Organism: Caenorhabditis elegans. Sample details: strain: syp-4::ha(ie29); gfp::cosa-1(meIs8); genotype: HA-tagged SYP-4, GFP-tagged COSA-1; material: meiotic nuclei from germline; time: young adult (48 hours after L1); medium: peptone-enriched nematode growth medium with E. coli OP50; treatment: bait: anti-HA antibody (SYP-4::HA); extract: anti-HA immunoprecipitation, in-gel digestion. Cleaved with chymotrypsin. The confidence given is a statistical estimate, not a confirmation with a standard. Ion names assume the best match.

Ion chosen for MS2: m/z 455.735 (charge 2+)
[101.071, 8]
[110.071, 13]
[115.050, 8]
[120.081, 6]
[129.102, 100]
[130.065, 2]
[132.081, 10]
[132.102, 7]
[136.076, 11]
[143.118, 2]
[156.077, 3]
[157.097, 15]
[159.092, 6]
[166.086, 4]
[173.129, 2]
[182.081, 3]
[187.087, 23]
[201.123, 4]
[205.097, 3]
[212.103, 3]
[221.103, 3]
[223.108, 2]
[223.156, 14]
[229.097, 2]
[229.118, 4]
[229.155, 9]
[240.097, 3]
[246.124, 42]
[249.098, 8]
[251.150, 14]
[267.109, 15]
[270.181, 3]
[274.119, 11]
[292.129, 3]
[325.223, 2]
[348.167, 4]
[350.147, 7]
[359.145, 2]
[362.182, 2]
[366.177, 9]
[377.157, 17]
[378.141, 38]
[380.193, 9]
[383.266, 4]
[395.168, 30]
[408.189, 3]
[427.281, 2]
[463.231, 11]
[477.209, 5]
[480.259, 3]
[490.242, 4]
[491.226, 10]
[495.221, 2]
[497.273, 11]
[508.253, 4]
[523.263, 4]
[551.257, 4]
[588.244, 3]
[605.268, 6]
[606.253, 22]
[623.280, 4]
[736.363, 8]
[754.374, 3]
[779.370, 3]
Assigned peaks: y1 +L (132.102), y4 +HID (497.273), y6 +QE (754.374), b2 +GV (157.097), b5 +QEH (551.257), b7 +ID (779.370), y2-H2O (229.118), y6-H2O (736.363), a2 (129.102), a5 (523.263), internal EHI-H2O (362.182), internal HID (366.177), internal QEH-H2O (377.157), internal EHI (380.193), internal QEH (395.168), internal EHID (495.221), internal QEHI (508.253), immonium Q (101.071), immonium H (110.071)
Candidate: GVQEHIDL - fairly high, 95%
Monoisotopic mass: 909.4556 Da | Matched intensity: 42% | Bonds covered: 4 of 7 | Residues whose order the peaks leave open: G1-V2, Q3-E4, I6-D7